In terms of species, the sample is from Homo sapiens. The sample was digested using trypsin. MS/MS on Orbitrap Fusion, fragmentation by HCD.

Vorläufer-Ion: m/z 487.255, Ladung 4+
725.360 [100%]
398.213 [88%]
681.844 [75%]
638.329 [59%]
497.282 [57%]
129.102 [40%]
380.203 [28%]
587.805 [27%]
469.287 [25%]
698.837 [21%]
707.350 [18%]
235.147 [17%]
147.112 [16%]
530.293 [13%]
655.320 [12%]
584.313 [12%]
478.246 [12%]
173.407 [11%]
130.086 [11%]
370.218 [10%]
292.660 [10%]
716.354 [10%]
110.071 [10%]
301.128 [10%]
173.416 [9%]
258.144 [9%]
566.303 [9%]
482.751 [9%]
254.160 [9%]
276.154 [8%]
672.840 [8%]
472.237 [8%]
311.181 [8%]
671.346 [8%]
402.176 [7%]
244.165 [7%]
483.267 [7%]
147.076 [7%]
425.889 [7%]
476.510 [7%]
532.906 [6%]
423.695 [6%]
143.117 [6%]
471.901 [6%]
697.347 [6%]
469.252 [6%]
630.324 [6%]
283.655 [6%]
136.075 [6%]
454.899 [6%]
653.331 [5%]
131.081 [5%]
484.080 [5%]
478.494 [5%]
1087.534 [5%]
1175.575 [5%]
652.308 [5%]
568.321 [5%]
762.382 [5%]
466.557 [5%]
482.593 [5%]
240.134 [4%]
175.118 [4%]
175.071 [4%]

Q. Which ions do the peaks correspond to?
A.
m/z 129.102: y1-H2O
m/z 130.086: y1-NH3
m/z 147.076: int SS-CO
m/z 147.112: y1
m/z 175.071: int SS
m/z 254.160: b2
m/z 258.144: y2-H2O
m/z 276.154: y2
m/z 283.655: b6-H2O^2+
m/z 292.660: b6^2+
m/z 311.181: b3
m/z 370.218: a4
m/z 380.203: b4-H2O
m/z 398.213: b4
m/z 425.889: y10^3+
m/z 454.899: y11^3+
m/z 469.287: a5
m/z 482.751: p-H2O^4+
m/z 497.282: b5
m/z 530.293: y8^2+
m/z 566.303: b6-H2O
m/z 584.313: b6
m/z 587.805: y9^2+
m/z 638.329: y10^2+
m/z 653.331: b7-H2O
m/z 671.346: b7
m/z 672.840: y11-H2O^2+
m/z 681.844: y11^2+
m/z 716.354: y12-H2O^2+
m/z 725.360: y12^2+

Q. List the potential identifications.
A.
1. RPGSVSSTDQERELKEK	high, 99%